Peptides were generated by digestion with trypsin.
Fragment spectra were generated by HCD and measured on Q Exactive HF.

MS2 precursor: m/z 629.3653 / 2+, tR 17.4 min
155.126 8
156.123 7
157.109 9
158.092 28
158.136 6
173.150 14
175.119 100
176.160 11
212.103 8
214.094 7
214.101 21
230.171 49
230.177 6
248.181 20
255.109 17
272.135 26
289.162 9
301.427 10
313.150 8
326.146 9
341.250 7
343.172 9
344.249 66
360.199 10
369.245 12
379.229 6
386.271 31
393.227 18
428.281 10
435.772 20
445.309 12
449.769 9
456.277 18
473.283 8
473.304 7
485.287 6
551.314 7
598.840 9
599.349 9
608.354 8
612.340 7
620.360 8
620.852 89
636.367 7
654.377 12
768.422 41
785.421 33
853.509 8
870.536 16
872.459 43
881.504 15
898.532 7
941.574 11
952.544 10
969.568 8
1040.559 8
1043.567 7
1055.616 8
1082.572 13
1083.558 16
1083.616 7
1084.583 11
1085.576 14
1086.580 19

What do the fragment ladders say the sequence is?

In neutral form, the 2+ precursor at m/z 629.3653 has a mass of 1256.716 Da.

Stepping through the y ions from the C-terminus, beginning from water plus a proton (19.018):
y1 175.119: +156.101 = R
y2 289.162: +114.043 = N
y3 360.199: +71.037 = A
y4 473.283: +113.084 = L/I
y 785.421: +312.138 = a gap, not read here
y 872.459: +87.038 = S
From the end of the y ladder to the whole peptide (MH+): 385.26 = R with the terminal +229.16

b series | from N-terminus | start H+ (1.007):
b1 386.271: +385.264 = R with the terminal +229.16
b2 473.304: +87.033 = S
b 898.532: +425.228 = a gap, not read here
b 969.568: +71.036 = A
b 1083.616: +114.048 = N
The whole peptide (MH+ - H2O) lies 156.10 above the last b ion, matching R

Reading, N- to C-terminus: (tmt)-RS<312.138>LANR (unresolved stretches are given as masses). L = Leu or Ile.

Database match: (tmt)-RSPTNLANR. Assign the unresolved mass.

PTN accounts for the 312.138 gap (calc. 312.143).
Whole peptide: calculated 1256.715 Da, measured 1256.716.

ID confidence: 99%
Fragment assignments:
y1	175.119
y2	289.162
y3	360.199
y4	473.283
y7	785.421
y8	872.459
b1	386.271
b2	473.304
b5²⁺	393.227
b6	898.532
b6²⁺	449.769
b7	969.568
b7²⁺	485.287
b8	1083.616
y1-H2O	157.109
y1-NH3	158.092
y2-NH3	272.135
y3-NH3	343.172
b2-NH3	456.277
b4-NH3	654.377
b5-NH3	768.422
b6-NH3	881.504
b7-NH3	952.544
a2	445.309
a6	870.536
a7	941.574
a8	1055.616
p-H2O²⁺	620.360
p-NH3²⁺	620.852
int(PTN)	313.150
cleaved tag	230.171